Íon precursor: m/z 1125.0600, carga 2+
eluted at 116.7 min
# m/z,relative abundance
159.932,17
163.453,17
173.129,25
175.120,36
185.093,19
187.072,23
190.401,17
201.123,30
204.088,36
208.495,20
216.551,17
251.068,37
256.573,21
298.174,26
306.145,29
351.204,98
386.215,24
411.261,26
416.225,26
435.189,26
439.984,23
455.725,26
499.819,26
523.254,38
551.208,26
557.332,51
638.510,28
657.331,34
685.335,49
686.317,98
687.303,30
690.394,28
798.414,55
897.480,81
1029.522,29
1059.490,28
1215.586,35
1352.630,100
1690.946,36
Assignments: y3 at 351.204, y5 at 523.254, y6 at 686.317, y10 at 1215.586, y11 at 1352.630, b3 at 306.145, b4 at 435.189, b6 at 685.335, b7 at 798.414, b8 at 897.480
ID: YAAELHLVHWNTKYGDFGK
Confidence: very strong
Modified residues: none; Calculated mass: 2248.1065 Da; Precursor mass error: -0.5 ppm; Explained intensity: 44%; Residues whose order the peaks leave open: Y1-A3, L5-H6, W10-K13, G15-D16, F17-K19

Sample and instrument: Organism(s): Homo sapiens. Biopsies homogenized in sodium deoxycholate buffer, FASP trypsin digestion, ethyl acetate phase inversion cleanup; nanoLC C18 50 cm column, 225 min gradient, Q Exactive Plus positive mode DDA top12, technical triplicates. Sample conditions: material: colon mucosa biopsy (sigmoid); clinical group: ulcerative colitis (non-inflamed tissue); method: nanoLC C18, Q Exactive Plus, positive DDA, label-free. Protease for the digest: trypsin. Precursor fragmentation: HCD.